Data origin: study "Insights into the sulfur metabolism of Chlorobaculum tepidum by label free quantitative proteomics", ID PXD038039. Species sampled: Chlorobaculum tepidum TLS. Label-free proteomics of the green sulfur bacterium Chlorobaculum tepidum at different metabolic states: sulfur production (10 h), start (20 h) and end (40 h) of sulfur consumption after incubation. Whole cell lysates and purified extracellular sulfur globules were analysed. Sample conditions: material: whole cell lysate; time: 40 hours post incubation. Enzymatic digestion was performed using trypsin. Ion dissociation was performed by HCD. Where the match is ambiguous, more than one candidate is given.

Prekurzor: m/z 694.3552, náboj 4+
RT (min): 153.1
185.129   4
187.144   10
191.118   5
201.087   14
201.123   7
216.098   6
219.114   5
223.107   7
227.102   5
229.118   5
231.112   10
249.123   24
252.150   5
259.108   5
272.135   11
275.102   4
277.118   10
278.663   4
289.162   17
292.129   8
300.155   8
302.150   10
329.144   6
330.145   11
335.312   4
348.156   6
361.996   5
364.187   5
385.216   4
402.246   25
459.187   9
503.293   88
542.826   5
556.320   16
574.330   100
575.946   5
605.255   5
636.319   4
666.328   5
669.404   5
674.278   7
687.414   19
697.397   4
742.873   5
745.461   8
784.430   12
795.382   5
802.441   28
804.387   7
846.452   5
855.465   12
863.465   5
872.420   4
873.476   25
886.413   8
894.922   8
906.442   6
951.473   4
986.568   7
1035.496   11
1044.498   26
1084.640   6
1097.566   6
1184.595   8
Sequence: EFAEQSAKDKLYQSYLADLATLNR
Est. probability: 0.90
PTMs: none | Chemical formula: C123H192N32O41 | Theoretical neutral mass: 2773.3923 Da | Mass error: -0.2 ppm | Explained intensity: 82% | Bond coverage: 11 of 23 | Protein's organism: Chlorobaculum tepidum | Residues the ladder does not order: E1-F2, E4-Q5, S6-Y15, N23-R24
Fragment assignments: 185.129 [internal-LA], 191.118 [internal-FA-CO], 201.087 [internal-AE], 201.123 [internal-DL-CO], 216.098 [internal-QS], 219.114 [internal-FA], 229.118 [internal-DL], 249.123 [a2], 252.150 [y4^2], 259.108 [b2-H2O], 272.135 [y2-NH3], 277.118 [b2], 278.663 [y5-H2O^2], 289.162 [y2], 292.129 [internal-YQ], 300.155 [internal-LAD], 329.144 [internal-AEQ], 330.145 [b3-H2O], 348.156 [b3], 364.187 [internal-SYL], 385.216 [y3-NH3], 402.246 [y3], 459.187 [b4-H2O], 503.293 [y4], 556.320 [y5-H2O], 574.330 [y5], 605.255 [b5], 669.404 [y6-H2O], 674.278 [b6-H2O], 687.414 [y6], 784.430 [y7-H2O], 802.441 [y7], 804.387 [b14-H2O^2], 855.465 [y8-H2O], 873.476 [y8], 886.413 [b15-NH3^2], 894.922 [b15^2], 951.473 [b16^2], 986.568 [y9], 1035.496 [b18-H2O^2], 1044.498 [b18^2]